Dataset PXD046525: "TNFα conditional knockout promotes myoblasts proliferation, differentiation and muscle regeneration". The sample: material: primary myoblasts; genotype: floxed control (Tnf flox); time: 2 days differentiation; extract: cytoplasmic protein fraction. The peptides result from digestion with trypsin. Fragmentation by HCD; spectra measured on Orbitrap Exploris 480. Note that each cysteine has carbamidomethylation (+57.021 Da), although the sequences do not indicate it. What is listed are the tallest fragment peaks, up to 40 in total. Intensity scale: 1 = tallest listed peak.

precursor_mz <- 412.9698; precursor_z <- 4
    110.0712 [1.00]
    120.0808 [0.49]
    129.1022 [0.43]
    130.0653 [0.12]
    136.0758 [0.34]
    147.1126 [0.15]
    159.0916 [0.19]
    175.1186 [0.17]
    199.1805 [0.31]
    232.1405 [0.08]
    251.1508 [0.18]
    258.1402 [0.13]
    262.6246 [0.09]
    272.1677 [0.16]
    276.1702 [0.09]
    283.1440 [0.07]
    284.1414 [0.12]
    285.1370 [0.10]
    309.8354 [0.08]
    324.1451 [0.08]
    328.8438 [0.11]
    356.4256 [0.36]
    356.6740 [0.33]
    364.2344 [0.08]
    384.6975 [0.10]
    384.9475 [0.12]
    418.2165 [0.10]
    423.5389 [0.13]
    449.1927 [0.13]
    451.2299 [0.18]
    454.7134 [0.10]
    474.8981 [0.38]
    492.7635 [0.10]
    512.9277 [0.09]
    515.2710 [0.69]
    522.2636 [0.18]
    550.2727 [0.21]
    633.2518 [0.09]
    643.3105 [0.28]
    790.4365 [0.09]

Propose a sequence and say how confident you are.
LLHWN[Deamidated]GHFKPWGR
Match confidence: 98%

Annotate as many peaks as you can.
imm(H) 110.0712, y(4)+ 515.2710, imm(F) 120.0808, y(11)+++ 474.8981, y(11)++++ 356.4256, y(11)++++ M+1 356.6740, a(2)+ 199.1805, y(10)++ 643.3105, y(9)++ 550.2727, imm(W) 159.0916, internal LH 251.1508, y(1)+ 175.1186, y(4)++ 258.1402, y(12)++++ M+1 384.9475, internal PW 284.1414, y(8)+++ 328.8438, y(3)+ 418.2165, y(8)++ 492.7635, y(12)++++ 384.6975, internal HF 285.1370, y(6)+ 790.4365, internal FK 276.1702, y(7)+++ 309.8354, internal HW 324.1451, b(3)+ 364.2344, y(2)+ 232.1405